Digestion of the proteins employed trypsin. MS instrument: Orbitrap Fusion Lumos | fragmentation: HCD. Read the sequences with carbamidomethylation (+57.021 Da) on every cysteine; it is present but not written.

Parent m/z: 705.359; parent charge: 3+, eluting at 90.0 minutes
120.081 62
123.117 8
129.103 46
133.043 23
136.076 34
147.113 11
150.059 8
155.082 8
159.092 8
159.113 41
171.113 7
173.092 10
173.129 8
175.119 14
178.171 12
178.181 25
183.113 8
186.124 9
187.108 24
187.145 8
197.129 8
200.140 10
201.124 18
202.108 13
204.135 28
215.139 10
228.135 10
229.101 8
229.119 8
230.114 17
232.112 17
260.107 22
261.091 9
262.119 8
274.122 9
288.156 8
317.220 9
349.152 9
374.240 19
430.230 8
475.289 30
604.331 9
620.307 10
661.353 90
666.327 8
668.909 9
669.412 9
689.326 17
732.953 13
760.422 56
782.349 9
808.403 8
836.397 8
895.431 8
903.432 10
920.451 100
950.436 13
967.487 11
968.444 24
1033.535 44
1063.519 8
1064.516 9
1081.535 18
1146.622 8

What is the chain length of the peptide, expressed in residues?
Its length is 20 residues.

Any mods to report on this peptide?
No, none.

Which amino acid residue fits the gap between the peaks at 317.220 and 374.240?
Gap of 57.020 observed, consistent with residue mass 57.021 for glycine (G).

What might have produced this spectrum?
SVTQGFSFNILCVGETGIGK
Chance of being right: 99%

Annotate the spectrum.
m/z 120.081: imm(F)
m/z 129.103: y1-H2O
m/z 133.043: imm(C(cam))
m/z 147.113: y1
m/z 159.113: y3^2
m/z 171.113: int GI
m/z 173.129: int VT-CO
m/z 183.113: int VT-H2O
m/z 186.124: y2-H2O
m/z 187.108: b2
m/z 200.140: int NI-CO
m/z 201.124: int VT
m/z 204.135: y2
m/z 228.135: int NI
m/z 230.114: int TQ
m/z 232.112: int CV-CO
m/z 260.107: int CV
m/z 262.119: int FN
m/z 274.122: int LC
m/z 288.156: b3
m/z 317.220: y3
m/z 349.152: int SFN
m/z 374.240: y4
m/z 475.289: y5
m/z 604.331: y6
m/z 620.307: b6
m/z 661.353: y7
m/z 689.326: b7-H2O
m/z 760.422: y8
m/z 836.397: b8-H2O
m/z 903.432: y9-NH3
m/z 920.451: y9
m/z 950.436: b9-H2O
m/z 968.444: b9
m/z 1033.535: y10
m/z 1063.519: b10-H2O
m/z 1064.516: b10-NH3
m/z 1081.535: b10
m/z 1146.622: y11

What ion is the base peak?
Peak at m/z 920.451, assigned y9: the last 9 residues (CVGETGIGK), charge 1+.